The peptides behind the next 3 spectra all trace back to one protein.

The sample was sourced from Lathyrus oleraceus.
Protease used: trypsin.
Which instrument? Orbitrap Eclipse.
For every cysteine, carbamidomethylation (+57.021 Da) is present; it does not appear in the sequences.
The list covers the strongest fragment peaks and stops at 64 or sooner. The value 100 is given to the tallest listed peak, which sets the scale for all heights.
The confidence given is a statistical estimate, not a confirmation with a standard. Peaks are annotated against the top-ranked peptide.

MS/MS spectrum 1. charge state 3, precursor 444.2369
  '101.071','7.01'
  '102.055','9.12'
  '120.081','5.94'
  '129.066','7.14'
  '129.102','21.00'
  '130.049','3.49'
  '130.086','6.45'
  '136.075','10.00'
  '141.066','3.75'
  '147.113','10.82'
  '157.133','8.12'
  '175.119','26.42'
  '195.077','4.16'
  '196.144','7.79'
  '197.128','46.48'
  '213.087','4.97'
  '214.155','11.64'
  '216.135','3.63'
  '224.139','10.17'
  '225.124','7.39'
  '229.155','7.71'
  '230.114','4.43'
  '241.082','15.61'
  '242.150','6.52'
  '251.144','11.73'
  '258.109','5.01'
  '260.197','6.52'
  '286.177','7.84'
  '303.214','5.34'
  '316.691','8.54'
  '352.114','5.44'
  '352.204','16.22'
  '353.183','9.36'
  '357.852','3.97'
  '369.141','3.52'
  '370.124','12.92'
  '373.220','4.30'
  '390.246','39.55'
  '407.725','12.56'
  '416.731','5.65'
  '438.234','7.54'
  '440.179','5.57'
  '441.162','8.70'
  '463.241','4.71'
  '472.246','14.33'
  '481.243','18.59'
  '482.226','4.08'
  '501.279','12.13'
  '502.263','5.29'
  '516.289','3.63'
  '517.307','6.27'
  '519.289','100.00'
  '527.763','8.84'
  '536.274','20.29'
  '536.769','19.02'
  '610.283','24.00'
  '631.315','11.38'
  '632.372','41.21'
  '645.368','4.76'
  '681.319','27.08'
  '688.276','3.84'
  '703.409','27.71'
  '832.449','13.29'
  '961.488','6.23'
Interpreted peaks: 175.119 (y1 +R); 303.214 (y2 +K); 390.246 (y3 +S); 519.289 (y4 +E); 632.372 (y5 +I); 316.691 (y5++); 703.409 (y6 +A); 832.449 (y7 +E); 416.731 (y7++); 961.488 (y8 +E); 242.150 (b2 +QL); 373.220 (y3-NH3); 501.279 (y4-H2O); 502.263 (y4-NH3); 251.144 (y4-H2O++); 407.725 (y7-H2O++); 472.246 (y8-H2O++); 536.274 (y9-H2O++); 536.769 (y9-NH3++); 224.139 (b2-H2O); 225.124 (b2-NH3); 353.183 (b3-NH3); 482.226 (b4-NH3); 610.283 (b5-H2O); 681.319 (b6-H2O); 101.071 (a1); 214.155 (a2); 438.234 (p-H2O+++); 216.135 (SK internal); 230.114 (QE-CO internal); 258.109 (QE internal); 102.055 (Imm-E)
Hits: {"QLQEEAIESKR": "99%"}

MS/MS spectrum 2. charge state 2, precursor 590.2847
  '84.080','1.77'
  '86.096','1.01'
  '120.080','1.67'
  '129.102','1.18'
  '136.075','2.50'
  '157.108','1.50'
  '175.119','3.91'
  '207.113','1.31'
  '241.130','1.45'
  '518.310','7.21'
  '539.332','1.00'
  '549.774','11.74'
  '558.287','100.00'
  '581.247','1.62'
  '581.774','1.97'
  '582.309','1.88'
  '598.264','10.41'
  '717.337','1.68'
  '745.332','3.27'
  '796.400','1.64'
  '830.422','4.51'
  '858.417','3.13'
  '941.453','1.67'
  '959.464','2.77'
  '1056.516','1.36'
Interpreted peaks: 175.119 (y1 +R); 582.309 (y4 +FIM(ox)); 598.264 (b4); 745.332 (b5 +F); 858.417 (b6 +I); 157.108 (y1-H2O); 518.310 (y4-CH4SO); 796.400 (y6-CH4SO); 959.464 (y7-CH4SO); 941.453 (b7-CH4SO); 717.337 (a5); 830.422 (a6); 558.287 (p-CH4SO++); 581.774 (p-NH3++); 86.096 (Imm-L/I); 120.080 (Imm-F); 136.075 (Imm-Y)
Hits: {"RYYDFIM(ox)R": "99%"}

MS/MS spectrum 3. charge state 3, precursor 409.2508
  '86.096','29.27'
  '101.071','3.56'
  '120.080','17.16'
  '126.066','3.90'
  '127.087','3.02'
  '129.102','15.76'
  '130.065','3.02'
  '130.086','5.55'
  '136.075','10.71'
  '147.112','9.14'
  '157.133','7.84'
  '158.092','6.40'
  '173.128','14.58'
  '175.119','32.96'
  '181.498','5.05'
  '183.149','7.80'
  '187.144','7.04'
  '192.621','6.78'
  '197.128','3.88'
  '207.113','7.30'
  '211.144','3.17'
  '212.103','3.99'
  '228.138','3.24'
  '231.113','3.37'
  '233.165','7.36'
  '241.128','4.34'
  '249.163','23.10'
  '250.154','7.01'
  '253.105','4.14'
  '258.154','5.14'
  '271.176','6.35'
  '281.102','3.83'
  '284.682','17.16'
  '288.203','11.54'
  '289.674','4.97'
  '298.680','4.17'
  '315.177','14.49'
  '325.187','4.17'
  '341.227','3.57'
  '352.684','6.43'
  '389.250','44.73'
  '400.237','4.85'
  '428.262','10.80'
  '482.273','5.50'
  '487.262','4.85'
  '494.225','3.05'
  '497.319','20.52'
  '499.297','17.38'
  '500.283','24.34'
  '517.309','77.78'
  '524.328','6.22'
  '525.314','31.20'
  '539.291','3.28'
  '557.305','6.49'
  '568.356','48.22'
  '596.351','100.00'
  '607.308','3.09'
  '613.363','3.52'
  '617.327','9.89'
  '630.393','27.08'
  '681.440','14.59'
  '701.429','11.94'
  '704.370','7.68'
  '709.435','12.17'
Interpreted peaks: 175.119 (y1 +R); 288.203 (y2 +L); 389.250 (y3 +T); 517.309 (y4 +Q); 630.393 (y5 +L); 701.429 (y6 +A); 258.154 (b2 +TR); 315.177 (b3 +G); 158.092 (b3++); 525.314 (b5 +PL); 596.351 (b6 +A); 298.680 (b6++); 709.435 (b7 +L); 271.176 (y2-NH3); 499.297 (y4-H2O); 500.283 (y4-NH3); 250.154 (y4-H2O++); 613.363 (y5-NH3); 241.128 (b2-NH3); 289.674 (b6-H2O++); 497.319 (a5); 568.356 (a6); 681.440 (a7); 183.149 (PL-CO internal); 211.144 (PL internal); 86.096 (Imm-L/I); 101.071 (Imm-Q)
Hits: {"TRGPLALQTLR": "99%"}

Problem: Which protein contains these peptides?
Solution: GYF domain-containing protein (KIW84_076767, A0A9D4VXE0, Pisum sativum).

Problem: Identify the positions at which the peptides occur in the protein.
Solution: RYYDFIMR (262-269), TRGPLALQTLR (282-292), QLQEEAIESKR (365-375).

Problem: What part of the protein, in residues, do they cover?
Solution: Sequence coverage is 6% (30 of 544 residues).